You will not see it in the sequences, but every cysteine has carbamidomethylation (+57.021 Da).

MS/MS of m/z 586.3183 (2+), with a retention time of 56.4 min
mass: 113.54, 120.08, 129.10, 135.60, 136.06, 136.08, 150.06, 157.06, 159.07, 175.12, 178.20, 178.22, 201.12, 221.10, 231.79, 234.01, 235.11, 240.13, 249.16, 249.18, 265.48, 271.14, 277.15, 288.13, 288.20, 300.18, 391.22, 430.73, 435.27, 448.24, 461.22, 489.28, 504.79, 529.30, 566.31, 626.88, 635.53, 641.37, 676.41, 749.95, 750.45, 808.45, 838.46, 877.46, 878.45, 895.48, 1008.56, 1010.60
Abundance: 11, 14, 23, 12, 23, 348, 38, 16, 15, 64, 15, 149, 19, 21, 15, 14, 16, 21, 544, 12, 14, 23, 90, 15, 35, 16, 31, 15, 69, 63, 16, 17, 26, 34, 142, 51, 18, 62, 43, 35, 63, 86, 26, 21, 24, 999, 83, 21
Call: YISK[+114.0429]MFLR (99%)
Mods: a diglycine remnant of ubiquitin on K4
Formula: C54H86N14O13S
Monoisotopic mass: 1170.6219 Da
Precursor error: +0.1 ppm
Matched intensity: 75%
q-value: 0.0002
Organism: Homo sapiens
Precursor neutral mass: 1170.622 Da
Order taken from the database: none
Peaks accounted for:
120.08	imm. F
136.08	imm. Y
175.12	y1
201.12	int IS
249.16	a2
277.15	b2
288.20	y2
435.27	y3
448.24	y6^2+
461.22	int SK[+114.0429]M
504.79	y7^2+
566.31	y4
808.45	y5
877.46	y6-18
878.45	y6-17
895.48	y6
1008.56	y7

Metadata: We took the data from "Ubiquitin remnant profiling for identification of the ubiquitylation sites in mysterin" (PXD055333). Species: Homo sapiens. Sample conditions: strain: HEK293T; material: cells; extract: K-ε-GG ubiquitin remnant peptide enrichment. Peptides were produced with trypsin as the protease. Spectra were acquired by HCD fragmentation; the instrument was Orbitrap Fusion Lumos.